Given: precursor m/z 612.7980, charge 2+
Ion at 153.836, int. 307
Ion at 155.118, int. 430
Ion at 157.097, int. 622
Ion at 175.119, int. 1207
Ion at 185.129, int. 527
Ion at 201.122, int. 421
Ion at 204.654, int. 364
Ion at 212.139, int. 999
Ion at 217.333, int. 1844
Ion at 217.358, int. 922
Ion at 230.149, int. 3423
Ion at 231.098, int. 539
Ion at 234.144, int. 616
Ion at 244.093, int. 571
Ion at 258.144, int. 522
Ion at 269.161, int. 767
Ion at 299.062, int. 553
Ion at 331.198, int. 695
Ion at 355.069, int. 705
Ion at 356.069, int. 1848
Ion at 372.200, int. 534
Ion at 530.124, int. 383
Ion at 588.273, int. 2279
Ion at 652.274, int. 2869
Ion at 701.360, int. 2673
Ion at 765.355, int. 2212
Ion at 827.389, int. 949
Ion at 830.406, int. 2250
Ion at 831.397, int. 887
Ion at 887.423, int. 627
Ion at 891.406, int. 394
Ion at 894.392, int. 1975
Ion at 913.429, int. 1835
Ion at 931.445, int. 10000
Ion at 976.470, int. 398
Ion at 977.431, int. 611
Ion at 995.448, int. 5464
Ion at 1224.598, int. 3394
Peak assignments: 175.119 = y1, 212.139 = b2-H2O, 230.149 = b2, 331.198 = b3, 372.200 = y3-CH4SO, 588.273 = y5-CH4SO, 652.274 = y5, 701.360 = y6-CH4SO, 765.355 = y6, 830.406 = y7-CH4SO, 894.392 = y7, 931.445 = y8-CH4SO, 977.431 = y8-H2O, 995.448 = y8, 1224.598 = parent
Ranked matches:
  TKTEISEM[Oxidation]NR 99%
Modified residues: oxidation on M8; Formula: C48H85N15O20S; Monoisotopic mass: 1223.5816 Da; Precursor mass error: -0.1 ppm; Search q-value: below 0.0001; Species: Homo sapiens; Observed mass: 1223.581 Da; Residues whose order the peaks leave open: T1-K2, S6-N9

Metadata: Sample from Homo sapiens. Experimental condition: material: cells; extract: streptavidin pull-down of biotinylated proteins. The digestion used trypsin. What were the spectra measured on? Q Exactive HF. Fragments with a clear isotope pattern were recalculated as singly charged ions.